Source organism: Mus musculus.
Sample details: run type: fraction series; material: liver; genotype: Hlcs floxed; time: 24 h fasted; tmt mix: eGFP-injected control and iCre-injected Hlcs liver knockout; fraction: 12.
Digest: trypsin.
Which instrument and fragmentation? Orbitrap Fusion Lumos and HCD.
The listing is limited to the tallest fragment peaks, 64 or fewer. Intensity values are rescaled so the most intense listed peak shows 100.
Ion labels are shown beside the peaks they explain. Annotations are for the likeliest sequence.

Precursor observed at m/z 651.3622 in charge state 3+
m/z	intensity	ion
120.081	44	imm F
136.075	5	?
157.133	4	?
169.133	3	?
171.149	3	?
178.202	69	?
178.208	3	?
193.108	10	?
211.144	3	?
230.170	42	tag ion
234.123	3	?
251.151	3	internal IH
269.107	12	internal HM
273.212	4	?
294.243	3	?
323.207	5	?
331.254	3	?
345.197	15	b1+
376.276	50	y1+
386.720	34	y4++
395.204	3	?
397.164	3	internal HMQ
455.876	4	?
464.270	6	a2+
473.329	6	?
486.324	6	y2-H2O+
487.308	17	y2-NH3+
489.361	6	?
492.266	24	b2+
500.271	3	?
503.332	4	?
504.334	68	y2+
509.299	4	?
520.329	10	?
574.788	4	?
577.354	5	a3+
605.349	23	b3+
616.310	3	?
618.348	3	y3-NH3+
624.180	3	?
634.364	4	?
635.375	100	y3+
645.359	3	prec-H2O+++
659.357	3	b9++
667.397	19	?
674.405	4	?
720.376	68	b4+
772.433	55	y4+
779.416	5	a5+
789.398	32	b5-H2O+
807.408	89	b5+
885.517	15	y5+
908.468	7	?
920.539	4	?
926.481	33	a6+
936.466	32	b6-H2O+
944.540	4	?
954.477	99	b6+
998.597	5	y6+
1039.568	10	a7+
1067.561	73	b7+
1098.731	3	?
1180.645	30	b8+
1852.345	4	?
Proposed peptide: [+229.1629]-DFIDSFLIHMQK[+229.1629]
ID confidence: 0.99
Mods: a TMT 6/10/11-plex tag on the N-terminus and a TMT 6/10/11-plex tag on K12
Chemical formula: C85[13C]8H144N18[15N]2O23S
Monoisotopic mass: 1951.0643 Da
Precursor mass error: +0.2 ppm
Matched intensity: 82%
Backbone bonds with an ion: 11 of 11
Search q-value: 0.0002
Protein's organism: Mus musculus
Precursor neutral mass: 1951.065 Da
Order not shown by the fragments: none